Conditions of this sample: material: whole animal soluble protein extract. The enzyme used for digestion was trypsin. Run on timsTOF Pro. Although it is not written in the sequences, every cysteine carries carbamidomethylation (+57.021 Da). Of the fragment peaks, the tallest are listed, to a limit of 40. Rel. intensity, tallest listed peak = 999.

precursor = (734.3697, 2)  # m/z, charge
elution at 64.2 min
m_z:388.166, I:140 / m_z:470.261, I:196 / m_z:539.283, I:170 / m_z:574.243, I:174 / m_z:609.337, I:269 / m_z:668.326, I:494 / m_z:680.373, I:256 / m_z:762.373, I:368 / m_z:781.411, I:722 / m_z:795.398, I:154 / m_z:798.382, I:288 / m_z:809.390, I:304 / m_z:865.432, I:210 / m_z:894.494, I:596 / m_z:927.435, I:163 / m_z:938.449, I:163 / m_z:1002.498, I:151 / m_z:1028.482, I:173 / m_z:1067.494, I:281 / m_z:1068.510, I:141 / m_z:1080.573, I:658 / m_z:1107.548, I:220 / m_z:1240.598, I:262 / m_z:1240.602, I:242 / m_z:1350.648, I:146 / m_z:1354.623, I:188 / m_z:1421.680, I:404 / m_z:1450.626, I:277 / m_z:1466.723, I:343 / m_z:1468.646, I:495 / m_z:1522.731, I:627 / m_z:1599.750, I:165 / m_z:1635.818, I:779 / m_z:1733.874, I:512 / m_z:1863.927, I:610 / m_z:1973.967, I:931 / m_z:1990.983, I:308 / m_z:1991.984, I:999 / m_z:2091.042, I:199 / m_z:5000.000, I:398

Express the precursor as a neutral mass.
In daltons, 1466.725, from (m/z − 1.00728) × 2.

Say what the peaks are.
539.283 (y4); 668.326 (y5); 781.411 (y6); 894.494 (y7); 1080.573 (y8); 1240.602 (y9); 388.166 (b3); 574.243 (b4)

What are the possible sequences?
INCWLLEQYTK
Conf.: 99%
Not ruled out: none found

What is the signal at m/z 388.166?
The peak at m/z 388.166 is assigned to b3, which represents the first 3 residues (INC), charge 1+.

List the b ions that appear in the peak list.
b3 and b4.

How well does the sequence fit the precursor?
From the calculated m/z, 734.3687, an error of +1.4 ppm follows.